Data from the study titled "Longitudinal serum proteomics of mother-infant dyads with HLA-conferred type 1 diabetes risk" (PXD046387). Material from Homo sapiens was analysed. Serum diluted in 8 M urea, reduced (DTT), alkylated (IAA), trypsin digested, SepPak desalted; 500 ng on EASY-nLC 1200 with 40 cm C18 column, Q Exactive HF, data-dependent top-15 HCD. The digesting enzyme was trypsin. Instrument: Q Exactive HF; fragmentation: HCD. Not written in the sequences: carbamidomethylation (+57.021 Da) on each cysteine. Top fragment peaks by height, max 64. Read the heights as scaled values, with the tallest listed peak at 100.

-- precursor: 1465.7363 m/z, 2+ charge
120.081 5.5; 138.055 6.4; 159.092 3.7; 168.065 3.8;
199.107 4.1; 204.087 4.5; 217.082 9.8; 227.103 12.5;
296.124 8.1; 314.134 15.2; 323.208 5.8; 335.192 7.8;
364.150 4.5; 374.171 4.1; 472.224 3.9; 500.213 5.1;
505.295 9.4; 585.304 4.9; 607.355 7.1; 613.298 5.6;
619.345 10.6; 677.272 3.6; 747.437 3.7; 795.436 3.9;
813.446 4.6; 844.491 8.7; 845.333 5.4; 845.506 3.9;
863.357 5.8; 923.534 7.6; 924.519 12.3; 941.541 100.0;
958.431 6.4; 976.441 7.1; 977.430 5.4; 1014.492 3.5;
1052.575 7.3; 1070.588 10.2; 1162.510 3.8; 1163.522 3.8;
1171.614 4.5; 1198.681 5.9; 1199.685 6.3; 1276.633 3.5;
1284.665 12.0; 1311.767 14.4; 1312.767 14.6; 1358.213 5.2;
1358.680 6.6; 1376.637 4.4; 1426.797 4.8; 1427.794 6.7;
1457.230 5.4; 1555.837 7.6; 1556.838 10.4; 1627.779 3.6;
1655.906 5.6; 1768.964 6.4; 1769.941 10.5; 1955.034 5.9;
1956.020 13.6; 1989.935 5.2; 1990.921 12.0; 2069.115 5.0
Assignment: SEFPESWLWNVEDLKEPPKNGISTK (confident)
Elemental formula: C134H200N32O42
Calculated monoisotopic mass: 2929.4498 Da
Mass error: +2.8 ppm
Backbone bonds with an ion: 17 of 24
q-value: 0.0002
Taxon: Homo sapiens
Observed mass: 2929.458 Da
Order not fixed by the main ion series: S1-E2, P4-S6, N10-V11, G21-I22, S23-K25
Fragment ions: {"y3": 335.19, "y5": 505.30, "y6": 619.35, "y7": 747.44, "y8": 844.49, "y9": 941.54, "y10": 1070.59, "y11": 1198.68, "y12": 1311.77, "y13": 1426.80, "y14": 1555.84, "y16": 1768.96, "y17": 1955.03, "b2": 217.08, "b3": 364.15, "b6": 677.27, "b7": 863.36, "b8": 976.44, "b9": 1162.51, "b16": 1989.94, "y9-H2O": 923.53, "y9-NH3": 924.52, "y10-H2O": 1052.58, "b8-H2O": 958.43, "precursor-NH3++": 1457.23, "int(PE-CO)": 199.11, "int(PE)": 227.10, "int(PES-H2O)": 296.12, "int(PES)": 314.13, "int(PPK)": 323.21, "int(EFP)": 374.17, "int(PESW)": 500.21, "int(PPKNGI)": 607.36, "int(PESWL)": 613.30, "imm F": 120.08, "imm W": 159.09, "b9 M+1": 1163.52, "y11 M+1": 1199.69, "y12 M+1": 1312.77, "y13 M+1": 1427.79, "y14 M+1": 1556.84}